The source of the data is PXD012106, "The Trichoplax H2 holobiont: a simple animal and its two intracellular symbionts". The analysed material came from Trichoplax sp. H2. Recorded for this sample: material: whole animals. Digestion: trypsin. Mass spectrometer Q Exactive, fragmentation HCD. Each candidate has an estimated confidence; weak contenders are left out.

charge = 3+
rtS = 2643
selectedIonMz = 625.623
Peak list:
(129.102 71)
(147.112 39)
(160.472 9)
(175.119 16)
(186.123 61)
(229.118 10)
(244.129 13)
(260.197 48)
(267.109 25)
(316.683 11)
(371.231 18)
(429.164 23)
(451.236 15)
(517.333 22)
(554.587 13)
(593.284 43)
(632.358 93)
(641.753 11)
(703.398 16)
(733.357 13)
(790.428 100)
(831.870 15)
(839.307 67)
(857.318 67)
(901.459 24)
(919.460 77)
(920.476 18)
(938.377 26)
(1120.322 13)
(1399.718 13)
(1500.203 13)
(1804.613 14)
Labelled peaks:
ion	m/z
y1-H2O+	129.102
y1+	147.112
a2+	186.123
VE internal	229.118
N[+0.9840]K internal	244.129
y2+	260.197
y5++	316.683
y3-H2O+	371.231
b8++	429.164
y8-H2O++	451.236
y4+	517.333
y15+++	554.587
y5+	632.358
y6+	703.398
y7+	790.428
b8-H2O+	839.307
b8+	857.318
y8-H2O+	901.459
b9-H2O+	938.377
Interpretation: NVC[+57.0215]HGSDSVESAN[+0.9840]KEIK
Confidence: strong, 85%
Other possibilities: none
Modified residues: carbamidomethylation on C3 and deamidation on N13 | Elemental formula: C75H123N23O31S | Calculated monoisotopic mass: 1873.8476 Da | Explained intensity: 73% | Backbone bonds with an ion: 8 of 16 | Protein match: Nucleoside diphosphate kinase (TRIADDRAFT_49508, B3S5J6)